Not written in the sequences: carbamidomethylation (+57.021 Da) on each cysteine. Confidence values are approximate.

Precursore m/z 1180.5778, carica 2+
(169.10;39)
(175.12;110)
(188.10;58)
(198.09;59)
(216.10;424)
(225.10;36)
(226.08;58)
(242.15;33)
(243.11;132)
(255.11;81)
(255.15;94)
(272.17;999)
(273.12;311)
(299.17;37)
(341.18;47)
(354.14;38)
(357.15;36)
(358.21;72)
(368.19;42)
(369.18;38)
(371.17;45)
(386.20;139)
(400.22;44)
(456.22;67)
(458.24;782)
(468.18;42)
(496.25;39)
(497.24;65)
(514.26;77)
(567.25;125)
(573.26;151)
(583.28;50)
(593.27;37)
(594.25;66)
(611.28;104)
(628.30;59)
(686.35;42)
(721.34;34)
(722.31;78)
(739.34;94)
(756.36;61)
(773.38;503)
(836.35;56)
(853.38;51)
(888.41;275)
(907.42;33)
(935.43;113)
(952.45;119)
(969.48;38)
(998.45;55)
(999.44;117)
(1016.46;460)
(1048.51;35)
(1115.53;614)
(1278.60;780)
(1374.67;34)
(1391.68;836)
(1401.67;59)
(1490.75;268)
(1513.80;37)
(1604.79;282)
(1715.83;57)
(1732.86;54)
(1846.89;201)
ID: NTGLQNQNVLYVQDSLDGEPR
Assignment confidence: 99%
Modifications: none
Calculated mass: 2359.1404 Da
Share of listed intensity explained: 90%
Measured neutral mass: 2359.141 Da
Marked peaks:
(169.10;39) ?
(175.12;110) y1
(188.10;58) a2
(198.09;59) b2-H2O
(216.10;424) b2
(225.10;36) ?
(226.08;58) ?
(242.15;33) LQ internal
(243.11;132) QN internal
(255.11;81) b3-H2O
(255.15;94) y2-NH3
(272.17;999) y2
(273.12;311) b3
(299.17;37) GLQ internal
(341.18;47) ?
(354.14;38) ?
(357.15;36) NQN internal
(358.21;72) a4
(368.19;42) b4-H2O
(369.18;38) b4-NH3
(371.17;45) QNQ internal
(386.20;139) b4
(400.22;44) TGLQ internal
(456.22;67) NQNV internal
(458.24;782) y4
(468.18;42) ?
(496.25;39) b5-H2O
(497.24;65) b5-NH3
(514.26;77) b5
(567.25;125) ?
(573.26;151) y5
(583.28;50) ?
(593.27;37) ?
(594.25;66) ?
(611.28;104) b6-NH3
(628.30;59) b6
(686.35;42) y6
(721.34;34) ?
(722.31;78) ?
(739.34;94) b7-NH3
(756.36;61) b7
(773.38;503) y7
(836.35;56) ?
(853.38;51) b8-NH3
(888.41;275) y8
(907.42;33) ?
(935.43;113) ?
(952.45;119) b9-NH3
(969.48;38) b9
(998.45;55) y9-H2O
(999.44;117) y9-NH3
(1016.46;460) y9
(1048.51;35) ?
(1115.53;614) y10
(1278.60;780) y11
(1374.67;34) ?
(1391.68;836) y12
(1401.67;59) ?
(1490.75;268) y13
(1513.80;37) ?
(1604.79;282) y14
(1715.83;57) y15-NH3
(1732.86;54) y15
(1846.89;201) y16

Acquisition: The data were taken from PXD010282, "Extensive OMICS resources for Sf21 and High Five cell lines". Organisms in this study: Spodoptera frugiperda and Trichoplusia ni. Experimental condition: strain: Sf21; material: cells; extract: tryptic peptides, high pH reversed-phase prefractionated; method: MaxQuant Andromeda peak list, HCD FTMS. The proteins had been digested by trypsin. The peak lists were processed by MaxQuant, which moves fragments of known charge to their 1+ m/z.